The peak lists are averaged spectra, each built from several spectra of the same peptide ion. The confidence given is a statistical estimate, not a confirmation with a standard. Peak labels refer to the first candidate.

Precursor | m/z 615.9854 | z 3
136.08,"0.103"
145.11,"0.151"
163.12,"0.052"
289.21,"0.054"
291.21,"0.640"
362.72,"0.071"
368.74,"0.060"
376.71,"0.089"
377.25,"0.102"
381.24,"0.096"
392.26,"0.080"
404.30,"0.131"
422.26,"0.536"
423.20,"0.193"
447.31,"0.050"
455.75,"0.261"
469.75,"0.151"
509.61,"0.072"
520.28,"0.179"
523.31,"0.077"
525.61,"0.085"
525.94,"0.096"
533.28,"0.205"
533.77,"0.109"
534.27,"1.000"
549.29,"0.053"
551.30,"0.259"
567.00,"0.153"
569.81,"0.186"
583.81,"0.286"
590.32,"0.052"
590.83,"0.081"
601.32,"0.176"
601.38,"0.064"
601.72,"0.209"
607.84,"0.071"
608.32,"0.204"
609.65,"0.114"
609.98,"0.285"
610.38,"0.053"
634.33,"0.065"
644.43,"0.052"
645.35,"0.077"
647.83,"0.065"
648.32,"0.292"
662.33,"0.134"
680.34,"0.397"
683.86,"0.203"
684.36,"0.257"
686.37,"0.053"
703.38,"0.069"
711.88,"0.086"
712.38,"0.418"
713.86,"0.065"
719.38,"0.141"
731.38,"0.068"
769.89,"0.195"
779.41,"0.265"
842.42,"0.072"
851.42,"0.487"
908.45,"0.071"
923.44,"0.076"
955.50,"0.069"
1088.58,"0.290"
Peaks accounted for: 291.21 -> y1; 422.26 -> y2; 551.30 -> y3; 680.34 -> y4; 779.41 -> y5; 908.45 -> y6; 712.38 -> y9 2+; 769.89 -> y10 2+; 423.20 -> b2; 376.71 -> b4 2+; 469.75 -> b5 2+; 534.27 -> b6 2+; 583.81 -> b7 2+; 648.32 -> b8 2+; 533.28 -> y3-H2O; 662.33 -> y4-H2O; 609.98 -> prec-H2O 3+; 645.35 -> internal-GK[+144.1021]WE; 136.08 -> Y immonium; 145.11 -> cleaved tag
Best hit: [+144.1021]-YDGK[+144.1021]WEVEEMK[+144.1021] (very strong)
Matched intensity: 53%

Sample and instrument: The sample analysed here came from Plasmodium falciparum. Which fragmentation method? HCD.